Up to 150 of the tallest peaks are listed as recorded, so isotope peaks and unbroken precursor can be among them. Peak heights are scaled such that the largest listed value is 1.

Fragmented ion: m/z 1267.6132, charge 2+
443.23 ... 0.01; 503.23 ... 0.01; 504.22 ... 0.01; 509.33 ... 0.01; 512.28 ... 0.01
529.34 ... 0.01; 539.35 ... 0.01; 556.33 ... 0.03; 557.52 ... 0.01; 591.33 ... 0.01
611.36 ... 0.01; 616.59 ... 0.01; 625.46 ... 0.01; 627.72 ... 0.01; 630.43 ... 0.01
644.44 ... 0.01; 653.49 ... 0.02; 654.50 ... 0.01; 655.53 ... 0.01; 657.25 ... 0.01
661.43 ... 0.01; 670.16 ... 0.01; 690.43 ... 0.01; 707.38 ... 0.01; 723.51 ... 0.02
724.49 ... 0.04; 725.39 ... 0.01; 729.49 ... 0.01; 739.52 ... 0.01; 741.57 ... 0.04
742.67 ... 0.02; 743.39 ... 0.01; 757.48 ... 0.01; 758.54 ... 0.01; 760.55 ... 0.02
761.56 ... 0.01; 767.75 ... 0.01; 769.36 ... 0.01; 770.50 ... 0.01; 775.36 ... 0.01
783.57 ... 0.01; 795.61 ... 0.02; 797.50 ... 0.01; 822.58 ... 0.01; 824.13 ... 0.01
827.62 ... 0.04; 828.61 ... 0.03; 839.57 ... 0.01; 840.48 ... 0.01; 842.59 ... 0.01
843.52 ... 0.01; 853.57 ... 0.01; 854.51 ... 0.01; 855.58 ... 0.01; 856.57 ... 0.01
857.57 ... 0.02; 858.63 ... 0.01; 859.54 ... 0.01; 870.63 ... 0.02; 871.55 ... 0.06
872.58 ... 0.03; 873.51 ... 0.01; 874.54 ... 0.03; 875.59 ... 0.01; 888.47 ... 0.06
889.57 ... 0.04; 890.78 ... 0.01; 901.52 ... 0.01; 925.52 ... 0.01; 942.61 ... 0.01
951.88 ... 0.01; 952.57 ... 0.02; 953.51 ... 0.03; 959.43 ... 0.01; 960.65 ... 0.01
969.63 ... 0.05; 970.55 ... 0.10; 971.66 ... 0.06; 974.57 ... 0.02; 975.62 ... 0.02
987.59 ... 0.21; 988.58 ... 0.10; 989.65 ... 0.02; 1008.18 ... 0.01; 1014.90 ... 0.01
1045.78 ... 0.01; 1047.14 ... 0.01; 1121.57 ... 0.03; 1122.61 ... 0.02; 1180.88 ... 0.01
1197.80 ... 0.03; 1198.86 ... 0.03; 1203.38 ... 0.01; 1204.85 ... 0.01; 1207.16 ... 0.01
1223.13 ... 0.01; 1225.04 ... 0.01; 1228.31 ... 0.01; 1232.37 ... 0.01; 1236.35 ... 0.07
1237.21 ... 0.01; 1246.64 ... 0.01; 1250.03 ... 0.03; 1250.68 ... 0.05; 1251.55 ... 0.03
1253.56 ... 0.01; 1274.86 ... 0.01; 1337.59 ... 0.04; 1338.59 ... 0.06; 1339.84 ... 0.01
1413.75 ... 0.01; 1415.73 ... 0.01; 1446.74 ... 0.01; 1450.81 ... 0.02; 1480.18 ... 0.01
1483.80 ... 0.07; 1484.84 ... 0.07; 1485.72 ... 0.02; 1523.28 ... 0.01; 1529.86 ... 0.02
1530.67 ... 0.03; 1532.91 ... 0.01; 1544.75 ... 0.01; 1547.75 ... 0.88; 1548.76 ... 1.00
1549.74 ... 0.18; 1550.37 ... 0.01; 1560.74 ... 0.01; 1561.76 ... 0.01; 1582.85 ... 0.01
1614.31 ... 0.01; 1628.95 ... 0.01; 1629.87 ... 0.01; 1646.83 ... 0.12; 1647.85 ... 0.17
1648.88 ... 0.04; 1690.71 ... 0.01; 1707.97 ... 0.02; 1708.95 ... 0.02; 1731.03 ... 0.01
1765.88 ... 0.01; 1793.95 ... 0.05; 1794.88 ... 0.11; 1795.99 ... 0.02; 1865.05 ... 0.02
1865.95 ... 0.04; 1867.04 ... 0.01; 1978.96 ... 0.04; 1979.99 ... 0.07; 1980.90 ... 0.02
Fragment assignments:
mz,ion
1121.57,y(9)
1250.68,y(10)
1337.59,y(11)
1547.75,y(13)
1646.83,y(14)
1793.95,y(15)
1865.05,y(16)
1978.96,y(17)
556.33,b(6)
741.57,b(8)
888.47,b(9)
987.59,b(10)
1197.80,b(12)
1530.67,y(13)-NH3
653.49,b(7)-NH3
723.51,b(8)-H2O
724.49,b(8)-NH3
871.55,b(9)-NH3
969.63,b(10)-H2O
970.55,b(10)-NH3
1548.76,a(15)
557.52,b(6) 13C
654.50,b(7)-NH3 13C
725.39,b(8)-NH3 13C
742.67,b(8) 13C
872.58,b(9)-NH3 13C
889.57,b(9) 13C
971.66,b(10)-NH3 13C
988.58,b(10) 13C
1122.61,y(9) 13C
1251.55,y(10) 13C
Possible sequences:
- SGAQVINAFVPLSEM[Dioxidation]FGYSTDLR	long shot
Neutral mass: 2533.212 Da

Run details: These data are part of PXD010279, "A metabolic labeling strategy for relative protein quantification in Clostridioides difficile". Organism: Clostridioides difficile 630. Experimental condition: strain: 630Δerm; material: cells; extract: cytosolic protein fraction; medium: brain heart infusion (BHI) complex medium; time: early stationary phase; internal standard: 15N-labelled cells grown on 15N-CDCM. Digested with trypsin. For these measurements the instrument was LTQ Orbitrap Velos and fragmentation was done by CID. Fragment masses are of low resolution, good to about 0.5 m/z.